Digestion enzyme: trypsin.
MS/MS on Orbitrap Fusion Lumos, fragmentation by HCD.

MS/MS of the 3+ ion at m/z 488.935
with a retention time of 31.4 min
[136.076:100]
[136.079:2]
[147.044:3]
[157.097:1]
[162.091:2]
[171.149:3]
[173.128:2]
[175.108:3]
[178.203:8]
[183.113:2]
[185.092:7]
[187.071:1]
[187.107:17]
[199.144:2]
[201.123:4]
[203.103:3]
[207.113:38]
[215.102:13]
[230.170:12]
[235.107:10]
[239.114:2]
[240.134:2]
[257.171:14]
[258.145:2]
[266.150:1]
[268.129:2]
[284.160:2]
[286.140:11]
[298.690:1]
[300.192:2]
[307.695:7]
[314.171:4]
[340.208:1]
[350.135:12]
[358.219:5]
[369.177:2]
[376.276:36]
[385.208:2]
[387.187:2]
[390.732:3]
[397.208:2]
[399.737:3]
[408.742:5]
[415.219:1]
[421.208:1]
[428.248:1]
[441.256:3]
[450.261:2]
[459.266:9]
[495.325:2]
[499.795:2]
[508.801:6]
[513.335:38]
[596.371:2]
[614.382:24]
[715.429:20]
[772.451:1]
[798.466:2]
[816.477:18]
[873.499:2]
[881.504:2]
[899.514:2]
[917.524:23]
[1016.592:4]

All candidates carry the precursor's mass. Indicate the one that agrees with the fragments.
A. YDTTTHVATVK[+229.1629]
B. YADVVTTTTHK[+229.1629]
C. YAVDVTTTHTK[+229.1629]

B, YADVVTTTTHK[+229.1629]. The matched b and y ions number 1 for A, 15 for B and 12 for C.

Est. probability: 99%
Peak assignments: 376.276 is y1, 513.335 is y2, 257.171 is y2^2+, 614.382 is y3, 307.695 is y3^2+, 715.429 is y4, 358.219 is y4^2+, 816.477 is y5, 408.742 is y5^2+, 917.524 is y6, 459.266 is y6^2+, 1016.592 is y7, 508.801 is y7^2+, 235.107 is b2, 350.135 is b3, 495.325 is y2-H2O, 596.371 is y3-H2O, 298.690 is y3-H2O^2+, 798.466 is y5-H2O, 399.737 is y5-H2O^2+, 899.514 is y6-H2O, 450.261 is y6-H2O^2+, 499.795 is y7-H2O^2+, 207.113 is a2, 171.149 is int(VV-CO), 173.128 is int(VT-CO), 175.108 is int(TT-CO), 183.113 is int(VT-H2O), 185.092 is int(TT-H2O), 187.071 is int(AD), 187.107 is int(DV-CO), 199.144 is int(VV), 201.123 is int(VT), 203.103 is int(TT), 215.102 is int(DV), 239.114 is int(TH), 286.140 is int(ADV), 300.192 is int(VVT), 314.171 is int(DVV), 385.208 is int(ADVV), 415.219 is int(DVVT), 136.076 is imm. Y, 230.170 is whole tag